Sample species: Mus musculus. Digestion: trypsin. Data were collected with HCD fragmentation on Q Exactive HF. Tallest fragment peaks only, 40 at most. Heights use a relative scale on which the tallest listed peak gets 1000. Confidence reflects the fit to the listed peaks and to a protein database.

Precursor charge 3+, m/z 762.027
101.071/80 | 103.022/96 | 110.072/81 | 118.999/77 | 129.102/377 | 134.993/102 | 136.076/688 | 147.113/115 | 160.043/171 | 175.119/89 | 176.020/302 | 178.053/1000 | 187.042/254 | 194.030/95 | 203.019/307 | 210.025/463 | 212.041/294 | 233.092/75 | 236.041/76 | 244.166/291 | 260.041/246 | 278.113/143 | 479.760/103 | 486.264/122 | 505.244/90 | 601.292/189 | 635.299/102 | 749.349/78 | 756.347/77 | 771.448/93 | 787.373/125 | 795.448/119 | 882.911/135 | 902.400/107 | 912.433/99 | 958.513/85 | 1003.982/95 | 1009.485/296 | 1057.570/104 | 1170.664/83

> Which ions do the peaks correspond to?
ion	m/z
y1 +K	147.113
y2 +P	244.166
y4 +QN	486.264
y5 +D	601.292
y6 +W	787.373
y7 +D	902.400
y14^2	882.911
y16^2 +NK	1003.982
b2 +YN	278.113
b10^2	635.299
b12^2 +ID	749.349
y1-18	129.102
prec-17^3	756.347
immonium Q	101.071
immonium Y	136.076

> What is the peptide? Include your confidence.
YNNKTYRVDDIDWDQNPK
Confidence: confident, 99%
Next best: n/a

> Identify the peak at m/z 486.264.
m/z 486.264 represents y4, namely the last 4 residues (QNPK), charge 1+.